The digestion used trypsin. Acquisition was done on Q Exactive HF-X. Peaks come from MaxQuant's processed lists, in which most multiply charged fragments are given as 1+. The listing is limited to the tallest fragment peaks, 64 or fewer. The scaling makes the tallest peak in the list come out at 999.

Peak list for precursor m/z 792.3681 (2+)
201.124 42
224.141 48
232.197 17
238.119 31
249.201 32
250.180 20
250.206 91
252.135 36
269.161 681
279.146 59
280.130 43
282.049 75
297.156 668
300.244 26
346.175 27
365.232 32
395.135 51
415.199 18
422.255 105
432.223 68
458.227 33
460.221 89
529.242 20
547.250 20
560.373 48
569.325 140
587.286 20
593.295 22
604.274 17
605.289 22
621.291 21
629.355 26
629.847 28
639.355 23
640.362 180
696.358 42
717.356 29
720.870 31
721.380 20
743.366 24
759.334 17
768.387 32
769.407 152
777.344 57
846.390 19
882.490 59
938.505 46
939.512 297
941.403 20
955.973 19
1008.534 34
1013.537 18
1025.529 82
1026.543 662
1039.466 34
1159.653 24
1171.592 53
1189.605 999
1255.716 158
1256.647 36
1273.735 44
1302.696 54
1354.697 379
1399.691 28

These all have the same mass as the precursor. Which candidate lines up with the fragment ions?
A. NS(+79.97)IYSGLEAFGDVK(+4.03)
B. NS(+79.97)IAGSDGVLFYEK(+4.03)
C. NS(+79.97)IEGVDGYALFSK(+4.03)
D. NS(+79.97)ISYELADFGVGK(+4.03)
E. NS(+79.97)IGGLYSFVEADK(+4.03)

A, that is, NS(+79.97)IYSGLEAFGDVK(+4.03). b and y ions with a match: 13 for A, 4 for B, 4 for C, 5 for D and 4 for E.

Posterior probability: 0.99
Identified fragments: y11 = 1189.605; b3-H3PO4 = 297.156; y10 = 1026.543; y9 = 939.512; y6 = 640.362; y7 = 769.407; y5 = 569.325; y4 = 422.255; y2 = 250.206; b4-H3PO4 = 460.221; b2 = 282.049; y8 = 882.490; y12 = 1302.696; y11-H2O = 1171.592; b3 = 395.135; y10-H2O = 1008.534; y3 = 365.232; b7-H3PO4 = 717.356; b5-H3PO4 = 547.250; b8-H3PO4 = 846.390; b6-H3PO4 = 604.274; y2-H2O = 232.197